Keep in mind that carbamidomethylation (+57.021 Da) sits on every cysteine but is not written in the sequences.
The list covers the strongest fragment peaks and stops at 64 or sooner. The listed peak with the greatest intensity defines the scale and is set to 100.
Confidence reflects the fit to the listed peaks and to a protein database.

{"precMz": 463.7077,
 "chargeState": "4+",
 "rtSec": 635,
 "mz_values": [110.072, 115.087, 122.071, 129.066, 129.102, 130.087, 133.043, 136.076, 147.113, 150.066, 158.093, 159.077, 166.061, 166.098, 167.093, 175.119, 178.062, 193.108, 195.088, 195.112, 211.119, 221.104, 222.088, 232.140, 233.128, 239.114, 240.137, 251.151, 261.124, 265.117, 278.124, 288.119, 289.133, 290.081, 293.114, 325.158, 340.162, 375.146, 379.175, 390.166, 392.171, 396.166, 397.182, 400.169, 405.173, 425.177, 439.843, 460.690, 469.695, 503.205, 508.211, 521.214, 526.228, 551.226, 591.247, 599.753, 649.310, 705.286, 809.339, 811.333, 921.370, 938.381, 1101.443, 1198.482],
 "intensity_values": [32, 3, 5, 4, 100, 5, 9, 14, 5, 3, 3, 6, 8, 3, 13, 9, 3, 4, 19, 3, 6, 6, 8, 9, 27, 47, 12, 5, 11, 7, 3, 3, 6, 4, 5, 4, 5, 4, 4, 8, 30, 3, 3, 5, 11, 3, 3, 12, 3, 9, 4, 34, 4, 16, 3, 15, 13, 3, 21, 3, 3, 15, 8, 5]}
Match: THTGEKPYECKECGR, high, 99%
Mods: only the fixed ones
Mass error: -1.2 ppm
Neutral mass: 1850.802 Da
Order not shown by the fragments: T1-H2
Peaks accounted for: {"H immonium": 110.072, "C(cam) immonium": 133.043, "Y immonium": 136.076, "y(1)-NH3": 158.093, "TG internal": 159.077, "y(1)": 175.119, "a(2)": 211.119, "b(2)-H2O": 221.104, "y(2)": 232.140, "PY-CO internal": 233.128, "b(2)": 239.114, "PY internal": 261.124, "YE-CO internal": 265.117, "TGE internal": 288.119, "CK internal": 289.133, "EC internal": 290.081, "YE internal": 293.114, "y(5)^2": 325.158, "b(3)": 340.162, "y(3)-NH3": 375.146, "b(4)-H2O": 379.175, "PYE internal": 390.166, "y(3)": 392.171, "y(6)-H2O^2": 396.166, "b(4)": 397.182, "y(9)^3": 400.169, "y(6)^2": 405.173, "HTGE internal": 425.177, "y(7)-H2O^2": 460.690, "y(7)^2": 469.695, "y(4)-H2O": 503.205, "b(5)-H2O": 508.211, "y(4)": 521.214, "b(5)": 526.228, "y(8)^2": 551.226, "y(9)^2": 599.753, "y(5)": 649.310, "y(6)": 809.339, "y(7)": 938.381, "y(8)": 1101.443}

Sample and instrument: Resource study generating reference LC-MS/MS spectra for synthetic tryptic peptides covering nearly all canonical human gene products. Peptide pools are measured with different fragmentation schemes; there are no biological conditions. Recorded for this sample: run type: standard. Frag. method: HCD. Source: synthetic peptides.